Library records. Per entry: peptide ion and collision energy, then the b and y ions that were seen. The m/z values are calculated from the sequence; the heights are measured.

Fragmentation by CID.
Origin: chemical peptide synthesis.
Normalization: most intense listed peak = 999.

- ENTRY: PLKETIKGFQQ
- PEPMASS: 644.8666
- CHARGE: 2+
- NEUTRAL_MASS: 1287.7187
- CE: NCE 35
211.144 60 "b2"
275.135 60 "y2"
339.239 130 "b3"
422.203 10 "y3"
468.282 200 "b4"
479.225 90 "y4"
507.803 30 "b9 2+"
539.798 999 "y9 2+"
569.329 100 "b5"
571.832 769 "b10 2+"
596.340 170 "y10 2+"
607.320 549 "y5"
682.413 360 "b6"
720.404 190 "y6"
810.508 280 "b7"
821.452 440 "y7"
867.530 40 "b8"
950.494 599 "y8"
1014.598 260 "b9"
1078.589 270 "y9"
1142.657 240 "b10"
1191.673 10 "y10"

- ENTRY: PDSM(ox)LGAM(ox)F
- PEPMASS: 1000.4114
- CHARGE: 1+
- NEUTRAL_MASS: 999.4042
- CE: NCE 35
300.119 60 "b3"
313.122 50 "y2"
384.159 20 "y3"
441.180 70 "y4"
447.154 170 "b4"
554.264 260 "y5"
560.238 370 "b5"
617.260 110 "b6"
688.297 619 "b7"
701.300 70 "y6"
788.332 250 "y7"
835.332 999 "b8"
903.359 20 "y8"

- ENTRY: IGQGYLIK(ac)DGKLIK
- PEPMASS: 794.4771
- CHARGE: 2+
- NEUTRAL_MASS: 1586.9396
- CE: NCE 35
260.197 70 "y2"
299.171 70 "b3"
356.193 40 "b4"
373.281 160 "y3"
422.269 20 "y7 2+"
458.269 10 "b8 2+"
478.811 20 "y8 2+"
501.376 100 "y4"
515.782 30 "b9 2+"
519.256 110 "b5"
535.353 30 "y9 2+"
544.293 20 "b10 2+"
558.397 639 "y5"
608.340 150 "b11 2+"
616.884 120 "y10 2+"
632.340 210 "b6"
645.395 450 "y11 2+"
664.882 370 "b12 2+"
673.424 480 "y6"
709.424 360 "y12 2+"
721.424 150 "b13 2+"
737.935 809 "y13 2+"
745.424 190 "b7"
843.530 999 "y7"
915.530 150 "b8"
956.614 819 "y8"
1030.557 370 "b9"
1069.698 769 "y9"
1087.578 80 "b10"
1215.673 220 "b11"
1232.761 150 "y10"
1289.783 320 "y11"
1328.757 280 "b12"
1441.841 380 "b13"

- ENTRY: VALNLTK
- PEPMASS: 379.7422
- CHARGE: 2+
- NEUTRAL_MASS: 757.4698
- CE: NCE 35
147.113 20 "y1"
171.113 300 "b2"
248.160 30 "y2"
284.197 20 "b3"
294.689 20 "y5 2+"
361.245 50 "y3"
398.240 10 "b4"
475.287 100 "y4"
511.324 20 "b5"
588.372 999 "y5"
612.372 10 "b6"
659.409 250 "y6"

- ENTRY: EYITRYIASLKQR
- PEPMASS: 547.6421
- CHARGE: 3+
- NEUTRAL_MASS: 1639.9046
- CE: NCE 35
175.119 60 "y1"
216.140 30 "y3 2+"
272.682 60 "y4 2+"
293.113 60 "b2"
303.178 150 "y2"
316.198 140 "y5 2+"
351.716 150 "y6 2+"
406.197 30 "b3"
408.259 40 "y7 2+"
413.708 30 "b6 2+"
431.272 400 "y3"
470.250 20 "b7 2+"
489.790 190 "y8 2+"
507.245 50 "b4"
544.357 20 "y4"
567.841 80 "y9 2+"
605.827 20 "b10 2+"
618.365 290 "y10 2+"
631.389 509 "y5"
663.346 30 "b5"
669.874 20 "b11 2+"
674.907 999 "y11 2+"
702.426 669 "y6"
733.904 50 "b12 2+"
756.438 100 "y12 2+"
815.510 30 "y7"
826.409 70 "b6"
939.493 40 "b7"
978.573 10 "y8"
1010.531 40 "b8"
1097.563 20 "b9"
1210.647 20 "b10"

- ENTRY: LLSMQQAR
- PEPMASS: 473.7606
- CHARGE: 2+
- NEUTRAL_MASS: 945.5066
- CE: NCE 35
175.119 40 "y1"
227.175 240 "b2"
246.156 40 "y2"
314.207 40 "b3"
360.677 90 "y6 2+"
374.215 80 "y3"
417.219 80 "y7 2+"
445.248 220 "b4"
502.273 90 "y4"
573.307 40 "b5"
633.314 70 "y5"
701.365 60 "b6"
720.346 999 "y6"
772.402 50 "b7"
833.430 20 "y7"

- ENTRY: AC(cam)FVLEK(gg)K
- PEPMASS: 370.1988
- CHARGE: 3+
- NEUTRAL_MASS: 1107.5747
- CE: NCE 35
147.113 30 "y1"
195.129 50 "y2 2+"
232.075 380 "b2"
259.650 50 "y3 2+"
316.192 190 "y4 2+"
379.143 80 "b3"
389.251 230 "y2"
439.261 999 "y6 2+"
478.212 480 "b4"
481.742 10 "b7 2+"
518.293 500 "y3"
519.276 380 "y7 2+"
591.296 100 "b5"
631.377 420 "y4"
720.339 30 "b6"
730.446 20 "y5"

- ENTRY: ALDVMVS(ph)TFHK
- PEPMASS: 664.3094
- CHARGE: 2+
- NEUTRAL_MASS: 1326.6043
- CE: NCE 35
284.172 150 "y2"
300.155 849 "b3"
350.147 10 "y5 2+"
399.224 480 "b4"
431.240 280 "y3"
465.201 260 "y7 2+"
514.735 440 "y8 2+"
530.264 599 "b5"
532.288 380 "y4"
572.249 869 "y9 2+"
591.257 100 "b10 2+"
628.791 50 "y10 2+"
629.333 809 "b6"
699.286 999 "y5"
796.331 30 "b7"
798.355 699 "y6"
897.379 40 "b8"
929.395 869 "y7"
1028.464 190 "y8"
1044.447 80 "b9"
1143.490 280 "y9"
1181.506 170 "b10"

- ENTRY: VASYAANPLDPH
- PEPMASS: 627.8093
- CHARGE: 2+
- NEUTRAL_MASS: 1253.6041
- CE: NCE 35
253.130 739 "y2"
258.145 30 "b3"
346.672 20 "y6 2+"
368.156 689 "y3"
382.190 10 "y7 2+"
417.709 10 "y8 2+"
421.208 40 "b4"
481.241 50 "y4"
492.245 150 "b5"
499.241 70 "y9 2+"
542.757 290 "y10 2+"
563.282 170 "b6"
578.293 999 "y5"
677.325 220 "b7"
692.336 430 "y6"
763.373 509 "y7"
774.378 20 "b8"
834.410 350 "y8"
887.462 919 "b9"
997.474 80 "y9"
1002.489 999 "b10"
1084.506 120 "y10"
1099.542 40 "b11"

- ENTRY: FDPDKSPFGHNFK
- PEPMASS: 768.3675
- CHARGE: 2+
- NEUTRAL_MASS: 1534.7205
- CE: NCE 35
408.224 10 "y3"
531.280 70 "y9 2+"
564.759 20 "b10 2+"
602.305 20 "y5"
603.277 20 "b5"
637.320 999 "y11 2+"
690.309 30 "b6"
694.833 10 "y12 2+"
695.315 50 "b12 2+"
846.426 110 "y7"
933.458 100 "y8"
934.430 70 "b8"
1061.553 40 "y9"
1128.511 10 "b10"
1273.632 10 "y11"